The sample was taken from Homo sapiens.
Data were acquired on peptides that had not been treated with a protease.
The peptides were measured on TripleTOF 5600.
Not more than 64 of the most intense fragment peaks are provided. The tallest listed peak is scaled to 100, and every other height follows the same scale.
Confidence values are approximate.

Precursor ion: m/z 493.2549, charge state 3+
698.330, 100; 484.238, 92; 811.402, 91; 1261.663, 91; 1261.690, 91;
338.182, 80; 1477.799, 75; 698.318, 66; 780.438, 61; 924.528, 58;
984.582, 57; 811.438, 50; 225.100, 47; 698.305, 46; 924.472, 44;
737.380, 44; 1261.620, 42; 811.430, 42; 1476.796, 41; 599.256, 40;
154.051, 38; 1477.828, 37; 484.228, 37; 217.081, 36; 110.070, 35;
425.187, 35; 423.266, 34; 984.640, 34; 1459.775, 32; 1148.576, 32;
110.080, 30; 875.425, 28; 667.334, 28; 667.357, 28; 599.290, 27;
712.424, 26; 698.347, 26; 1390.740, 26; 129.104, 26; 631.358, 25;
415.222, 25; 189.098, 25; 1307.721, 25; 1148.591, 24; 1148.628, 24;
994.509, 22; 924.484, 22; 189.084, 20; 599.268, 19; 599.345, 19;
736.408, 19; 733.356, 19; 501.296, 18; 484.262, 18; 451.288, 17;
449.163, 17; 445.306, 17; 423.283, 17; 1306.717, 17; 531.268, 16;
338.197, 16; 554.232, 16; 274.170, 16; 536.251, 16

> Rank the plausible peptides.
1. SELSHLIVDDRHG | 0.99

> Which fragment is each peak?
Imm-H at 110.070, a2 at 189.084, b2 at 217.081, LSH internal at 338.182, y4 at 484.228, y9²⁺ at 531.268, b5-H2O at 536.251, y5 at 599.256, y11²⁺ at 631.358, b6 at 667.334, y6 at 698.318, b7 at 780.438, y7 at 811.402, y8 at 924.484, b9 at 994.509, y10 at 1148.576, y11 at 1261.663, y12 at 1390.740

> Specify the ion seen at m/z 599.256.
mz=599.256; ion=y5; description=the last 5 residues (DDRHG), charge 1+

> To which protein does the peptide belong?
Carbohydrate sulfotransferase 12 (CHST12, Q9NRB3), residues 152 to 164.

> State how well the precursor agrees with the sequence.
Error +7.3 ppm vs. calculated m/z 493.2513.

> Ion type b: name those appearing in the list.
b2, b6, b7 and b9.